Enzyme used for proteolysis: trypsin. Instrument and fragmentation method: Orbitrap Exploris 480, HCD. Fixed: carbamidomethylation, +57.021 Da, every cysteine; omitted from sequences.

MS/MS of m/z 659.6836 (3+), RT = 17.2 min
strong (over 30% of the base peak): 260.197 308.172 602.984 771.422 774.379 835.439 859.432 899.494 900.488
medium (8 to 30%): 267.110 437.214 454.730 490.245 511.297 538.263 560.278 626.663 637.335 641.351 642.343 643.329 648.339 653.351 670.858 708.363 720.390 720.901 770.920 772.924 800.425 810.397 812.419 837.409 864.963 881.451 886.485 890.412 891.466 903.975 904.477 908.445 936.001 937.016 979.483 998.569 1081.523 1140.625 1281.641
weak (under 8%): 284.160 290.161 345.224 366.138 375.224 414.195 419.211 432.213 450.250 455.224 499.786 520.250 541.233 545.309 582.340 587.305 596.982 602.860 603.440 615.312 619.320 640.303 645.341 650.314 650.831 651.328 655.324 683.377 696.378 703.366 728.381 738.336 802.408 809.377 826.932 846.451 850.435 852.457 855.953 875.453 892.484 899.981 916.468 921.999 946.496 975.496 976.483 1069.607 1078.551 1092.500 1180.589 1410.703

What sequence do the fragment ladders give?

The precursor at m/z 659.6836, charge 3+, has a neutral mass of 1976.029 Da.

y ladder, read from the C-terminal end, beginning with water plus a proton (19.018):
y2 260.197: +241.179 = a gap that could be K + L/I
y3 375.224: +115.027 = D
y4 490.245: +115.021 = D
y5 587.305: +97.060 = P
y7 800.425: +213.120 = a gap that could be G + R, or N + V
y8 899.494: +99.069 = V
y9 998.569: +99.075 = V
y10 1069.607: +71.038 = A
y11 1140.625: +71.018 = A
From: last y ion; to: whole peptide (MH+); difference: 836.41 = a gap of unknown composition

The b-ion series, read from the N-terminus, with a start of 1.007 (one proton):
b? 308.172: +307.165 = a gap of unknown composition
b? 437.214: +129.042 = E
b? 538.263: +101.049 = T
b? 637.335: +99.072 = V
b? 708.363: +71.028 = A
b? 837.409: +129.046 = E
b? 908.445: +71.036 = A
b? 979.483: +71.038 = A
b? 1078.551: +99.068 = V

These singly charged ions give only part of the sequence: [gap 307.165]ETVAEAAVV[gap 213.120]PDD[gap 241.179].

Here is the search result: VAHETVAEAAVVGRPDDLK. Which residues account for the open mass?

Gap 307.165 -> VAH (307.164)
Gap 213.120 -> GR (213.123)
Gap 241.179 -> LK (241.179)
The whole peptide comes to 1976.033 Da, against 1976.029 measured.

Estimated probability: 0.99
Peak identities: 602.984 y17+++ | 260.197 y2+ | 308.172 b3+ | 859.432 b17++ | 835.439 y16++ | 899.494 y8+ | 771.422 y15++ isotope | 770.920 y15++ | 800.425 y7+ | 626.663 y18+++ | 437.214 b4+ | 267.110 int. HE | 904.477 y17++ isotope | 908.445 b9+ | 979.483 b10+ | 998.569 y9+ | 670.858 y13++ | 637.335 b6+ | 837.409 b8+ | 538.263 b5+ | 454.730 b9++ | 720.390 y14++ | 708.363 b7+ | 903.975 y17++ | 490.245 y4+ | 1140.625 y11+ | 1069.607 y10+ | 520.250 b5-H2O+ | 587.305 y5+ | 450.250 y8++ | 375.224 y3+ | 290.161 b3-H2O+ | 619.320 b6-H2O+ | 499.786 y9++ | 826.932 y16-NH3++ | 1078.551 b11+ | 850.435 b17-H2O++ | 419.211 b8++